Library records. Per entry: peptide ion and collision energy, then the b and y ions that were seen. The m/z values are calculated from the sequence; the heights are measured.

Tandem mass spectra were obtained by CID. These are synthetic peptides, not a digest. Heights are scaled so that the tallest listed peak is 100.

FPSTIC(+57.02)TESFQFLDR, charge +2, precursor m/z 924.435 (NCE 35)
290.146(2) "y2"
332.160(2) "b3"
403.230(7) "y3"
433.208(4) "b4"
456.732(2) "y7^2+"
546.292(10) "b5"
550.298(21) "y4"
651.793(4) "y10^2+"
678.357(18) "y5"
706.323(6) "b6"
708.335(3) "y11^2+"
758.859(4) "y12^2+"
802.375(2) "y13^2+"
807.371(4) "b7"
825.425(21) "y6"
850.901(27) "y14^2+"
912.457(38) "y7"
936.413(2) "b8"
1023.445(5) "b9"
1041.500(21) "y8"
1142.548(42) "y9"
1170.514(4) "b10"
1298.572(7) "b11"
1302.578(100) "y10"
1415.662(21) "y11"
1445.641(3) "b12"
1516.710(14) "y12"
1558.725(1) "b13"
1603.742(16) "y13"
1673.752(6) "b14"

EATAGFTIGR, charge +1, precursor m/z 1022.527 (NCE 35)
345.224(5) "y3"
373.172(2) "b4"
430.193(6) "b5"
446.272(7) "y4"
577.262(3) "b6"
593.341(4) "y5"
650.362(10) "y6"
678.309(3) "b7"
721.399(14) "y7"
791.393(2) "b8"
822.447(7) "y8"
893.484(100) "y9"

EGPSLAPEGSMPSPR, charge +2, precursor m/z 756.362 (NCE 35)
272.172(1) "y2"
359.204(1) "y3"
456.257(13) "y4"
479.227(2) "y9^2+"
484.240(6) "b5"
514.745(2) "y10^2+"
555.277(13) "b6"
571.287(2) "y11^2+"
587.297(4) "y5"
663.330(12) "y13^2+"
674.329(4) "y6"
691.840(5) "y14^2+"
731.350(6) "y7"
781.373(1) "b8"
838.394(1) "b9"
860.393(2) "y8"
925.426(2) "b10"
957.446(100) "y9"
1028.483(47) "y10"
1056.467(8) "b11"
1141.567(3) "y11"

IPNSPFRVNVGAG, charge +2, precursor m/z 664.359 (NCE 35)
204.098(2) "y3"
211.144(3) "b2"
303.166(7) "y4"
325.187(5) "b3"
406.724(1) "b7^2+"
412.219(20) "b4"
417.209(6) "y5"
458.754(8) "y9^2+"
502.270(2) "y10^2+"
509.272(1) "b5"
513.280(31) "b9^2+"
516.278(5) "y6"
559.291(4) "y11^2+"
562.814(44) "b10^2+"
591.325(21) "b11^2+"
607.817(100) "y12^2+"
626.844(51) "b12^2+"
656.340(21) "b6"
672.379(8) "y7"
812.441(13) "b7"
819.447(5) "y8"
911.510(20) "b8"
916.500(92) "y9"
1003.532(28) "y10"
1025.553(23) "b9"
1117.575(36) "y11"
1124.621(18) "b10"
1181.643(5) "b11"
1214.628(6) "y12"